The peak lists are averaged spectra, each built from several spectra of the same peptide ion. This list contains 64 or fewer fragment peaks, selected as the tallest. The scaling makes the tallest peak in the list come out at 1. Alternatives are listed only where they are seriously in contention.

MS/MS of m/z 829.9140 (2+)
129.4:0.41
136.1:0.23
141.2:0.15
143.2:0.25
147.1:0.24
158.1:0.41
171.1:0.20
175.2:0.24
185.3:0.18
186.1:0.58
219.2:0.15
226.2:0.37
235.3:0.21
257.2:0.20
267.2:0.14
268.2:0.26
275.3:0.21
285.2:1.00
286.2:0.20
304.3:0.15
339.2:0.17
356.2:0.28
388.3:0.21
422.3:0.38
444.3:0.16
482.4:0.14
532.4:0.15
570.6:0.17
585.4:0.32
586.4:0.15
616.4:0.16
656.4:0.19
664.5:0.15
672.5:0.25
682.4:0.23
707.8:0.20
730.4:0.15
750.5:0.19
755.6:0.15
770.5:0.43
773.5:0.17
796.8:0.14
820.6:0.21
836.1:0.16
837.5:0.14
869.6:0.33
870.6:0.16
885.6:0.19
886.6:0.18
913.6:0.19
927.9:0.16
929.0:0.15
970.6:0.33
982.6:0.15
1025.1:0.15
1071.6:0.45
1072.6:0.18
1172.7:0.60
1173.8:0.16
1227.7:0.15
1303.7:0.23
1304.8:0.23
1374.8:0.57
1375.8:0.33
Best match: NAVAMTTTVNAYFGAK
Match probability: 99%
Close rivals: none close
Bonds covered: 13 of 15 | Residues whose order the peaks leave open: N1-A2, G14-A15
Peak assignments:
m/z 136.1: immonium Y
m/z 147.1: y_1
m/z 158.1: a_2
m/z 186.1: b_2
m/z 257.2: a_3 or y_3-18
m/z 267.2: b_3-18
m/z 268.2: b_3-17
m/z 275.3: y_3
m/z 285.2: b_3
m/z 339.2: b_4-17
m/z 356.2: b_4
m/z 422.3: y_4
m/z 585.4: y_5
m/z 586.4: y_5 M+1
m/z 656.4: y_6
m/z 672.5: b_7-17
m/z 770.5: y_7
m/z 869.6: y_8
m/z 870.6: y_8 M+1
m/z 970.6: y_9
m/z 1071.6: y_10
m/z 1072.6: y_10 M+1
m/z 1172.7: y_11
m/z 1173.8: y_11 M+1
m/z 1303.7: y_12
m/z 1304.8: y_12 M+1
m/z 1374.8: y_13
m/z 1375.8: y_13 M+1

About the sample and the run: This sample is of Zea mays origin. Fragmented by HCD. Fragment masses are of low resolution, good to about 0.5 m/z.